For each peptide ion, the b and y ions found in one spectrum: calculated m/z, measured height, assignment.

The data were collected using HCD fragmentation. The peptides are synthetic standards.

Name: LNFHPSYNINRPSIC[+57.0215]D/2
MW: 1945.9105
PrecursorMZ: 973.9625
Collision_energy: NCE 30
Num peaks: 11
228.134 14 b2
375.203 6 b3
512.262 18 b4
718.335 7 y12^2+
786.865 5 y13^2+
860.399 5 y14^2+
974.472 100 y8
1251.579 7 y10
1338.611 7 y11
1435.663 86 y12
1572.722 6 y13

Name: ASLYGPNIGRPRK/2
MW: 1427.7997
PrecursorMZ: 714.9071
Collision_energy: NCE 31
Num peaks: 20
147.113 20 y1
159.076 18 b2
272.160 50 b3
400.267 77 y3
435.224 9 b4
469.288 29 y8^2+
492.245 8 b5
497.799 27 y9^2+
515.277 19 b10^2+
579.331 46 y10^2+
613.389 9 y5
635.873 27 y11^2+
641.854 100 b12^2+
679.389 20 y12^2+
726.473 9 y6
816.425 6 b8
937.569 11 y8
994.590 30 y9
1029.548 45 b10
1157.654 8 y10

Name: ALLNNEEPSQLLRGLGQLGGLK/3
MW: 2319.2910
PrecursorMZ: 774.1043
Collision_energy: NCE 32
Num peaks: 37
147.113 7 y1
185.128 33 b2
260.197 3 y2
298.213 7 b3
317.218 5 y3
374.240 12 y4
412.255 2 b4
487.324 6 y5
499.809 2 y10^2+
526.298 3 b5
556.351 2 y11^2+
612.893 4 y12^2+
615.382 1 y6
655.341 1 b6
672.404 7 y7
676.922 3 y13^2+
720.438 5 y14^2+
768.965 100 y15^2+
785.488 1 y8
833.486 35 y16^2+
842.509 5 y9
898.007 22 y17^2+
955.029 26 y18^2+
974.037 1 b18^2+
998.611 2 y10
1012.050 31 y19^2+
1031.058 1 b20^2+
1068.592 11 y20^2+
1087.600 1 b21^2+
1111.695 2 y11
1224.779 2 y12
1352.837 1 y13
1439.869 1 y14
1478.796 1 b13
1535.818 1 b14
1536.922 6 y15
1665.965 1 y16

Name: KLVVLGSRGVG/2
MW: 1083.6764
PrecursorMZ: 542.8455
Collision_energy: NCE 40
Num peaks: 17
175.108 1 y2
232.129 1 y3
238.135 1 y5^2+
242.186 17 b2
341.255 21 b3
388.230 4 y4
440.323 7 b4
475.262 7 y5
532.284 58 y6
553.407 2 b5
645.368 73 y7
697.461 1 b7
744.436 84 y8
843.505 100 y9
853.562 2 b8
910.583 1 b9
956.589 40 y10

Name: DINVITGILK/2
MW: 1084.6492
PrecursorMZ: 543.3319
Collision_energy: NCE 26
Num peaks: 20
147.113 5 y1
229.118 44 b2
260.197 10 y2
322.721 1 y6^2+
343.161 66 b3
372.255 1 y7^2+
373.281 2 y3
429.276 10 y8^2+
430.302 12 y4
442.230 26 b4
485.818 1 y9^2+
531.350 35 y5
555.314 3 b5
644.434 100 y6
656.361 1 b6
713.383 1 b7
743.503 31 y7
826.467 1 b8
857.545 95 y8
939.551 1 b9

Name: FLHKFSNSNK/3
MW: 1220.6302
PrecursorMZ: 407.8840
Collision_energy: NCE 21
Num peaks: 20
147.113 3 y1
261.156 9 y2
261.160 9 b2
263.660 1 b4^2+
337.195 2 b5^2+
348.188 2 y3
348.669 1 y6^2+
380.711 1 b6^2+
398.219 3 b3
412.717 6 y7^2+
437.732 1 b7^2+
462.231 2 y4
481.246 100 y8^2+
481.248 100 b8^2+
526.314 1 b4
537.788 21 y9^2+
549.263 4 y5
696.331 6 y6
760.414 1 b6
824.426 4 y7

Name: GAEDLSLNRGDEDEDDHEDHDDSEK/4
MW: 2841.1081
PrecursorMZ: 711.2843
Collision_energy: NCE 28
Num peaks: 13
129.066 21 b2
147.113 5 y1
258.108 9 b3
373.135 9 b4
486.219 8 b5
613.731 9 y10^2+
719.601 18 y18^3+
757.295 34 y19^3+
786.306 100 y20^3+
824.001 39 y21^3+
862.343 73 y22^3+
899.341 11 b24^3+
905.357 69 y23^3+

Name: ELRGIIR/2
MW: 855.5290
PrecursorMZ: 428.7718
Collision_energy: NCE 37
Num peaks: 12
175.119 94 y1
243.134 2 b2
288.203 22 y2
307.708 8 y5^2+
364.250 95 y6^2+
399.235 10 b3
401.287 11 y3
456.257 16 b4
458.309 100 y4
569.341 48 b5
614.410 1 y5
682.425 15 b6